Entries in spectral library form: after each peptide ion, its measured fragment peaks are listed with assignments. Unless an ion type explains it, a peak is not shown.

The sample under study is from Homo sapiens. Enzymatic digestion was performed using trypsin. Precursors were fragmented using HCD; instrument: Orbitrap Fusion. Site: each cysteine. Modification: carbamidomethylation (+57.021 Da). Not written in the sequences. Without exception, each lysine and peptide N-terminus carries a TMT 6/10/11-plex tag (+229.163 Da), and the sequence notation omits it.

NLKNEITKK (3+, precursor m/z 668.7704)
230.170	100	intact tag
344.213	8	b1
376.275	43	y1
407.781	6	b3^2
429.305	6	a2
457.298	7	b2
464.804	7	b4^2
474.336	11	y4^2
529.321	23	b5^2
585.865	7	b6^2
636.393	6	b7^2
662.771	12	precursor-H2O^3
663.097	55	precursor-NH3^3
733.534	7	y2
774.508	11	y7^2
815.021	14	b8^2
831.050	14	y8^2
834.584	17	y3
947.664	7	y4
1057.642	11	b5
1170.730	6	b6
1190.751	7	y6
P(correct): 99%

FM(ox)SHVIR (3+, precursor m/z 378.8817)
110.071	100	H immonium
112.087	2	R-NH3 immonium
120.081	13	F immonium
158.092	7	y1-NH3
175.119	46	y1
185.165	12	internal VI-CO
197.103	4	internal SH-CO
207.088	2	internal SH-H2O
209.140	7	internal HV-CO
213.160	6	internal VI
225.098	5	internal SH
230.170	25	intact tag
237.135	7	internal HV
262.669	25	y4^2
271.176	12	y2-NH3
288.203	48	y2
297.180	3	y5-H2O^2
297.671	1	y5-NH3^2
306.184	4	y5^2
324.166	4	internal SHV
349.243	57	a1
357.548	15	precursor-CH4SO^3
365.680	1	b4-H2O^2
370.245	5	y3-NH3
374.687	1	b4^2
377.238	52	b1
387.271	98	y3
460.276	31	b2-CH4SO
507.302	2	y4-NH3
524.274	12	b2
524.330	21	y4
547.308	47	b3-CH4SO
583.312	5	a3
593.295	3	b3-H2O
593.352	5	y5-H2O
611.306	7	b3
611.362	12	y5
684.368	6	b4-CH4SO
694.400	13	y6-CH4SO
P(correct): 99%

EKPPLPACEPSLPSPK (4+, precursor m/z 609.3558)
102.055	4	E immonium
133.043	6	C(cam) immonium
157.097	17	internal PS-CO
167.081	10	internal PS-H2O
169.097	2	internal PA
185.092	23	internal PS
230.170	15	intact tag
237.168	16	y2^2
280.165	4	internal PSL-H2O
280.684	3	y3^2
290.080	6	internal CE
298.176	3	internal PSL
329.128	4	internal PAC
329.210	21	y4^2
358.739	2	b2^2
359.213	3	b1
376.275	17	y1
385.753	2	y5^2
407.265	3	b3^2
458.171	8	internal PACE
473.328	98	y2
477.795	2	y7^2
512.334	59	b5^2
542.351	2	y3-H2O
560.361	21	y3
596.379	30	b7^2
639.403	6	y4-H2O
642.254	2	internal PACEPS
657.414	100	y4
676.395	28	b8^2
688.476	2	a2
716.471	12	b2
740.916	87	b9^2
770.501	3	y5
789.442	10	b10^2
823.953	51	b11-H2O^2
832.958	32	b11^2
857.530	2	y6
880.494	7	b12-H2O^2
889.500	3	b12^2
954.582	3	y7
995.663	3	a5
1023.661	21	b5
1191.754	4	b7
1351.777	2	b8
1480.827	5	b9
P(correct): 99%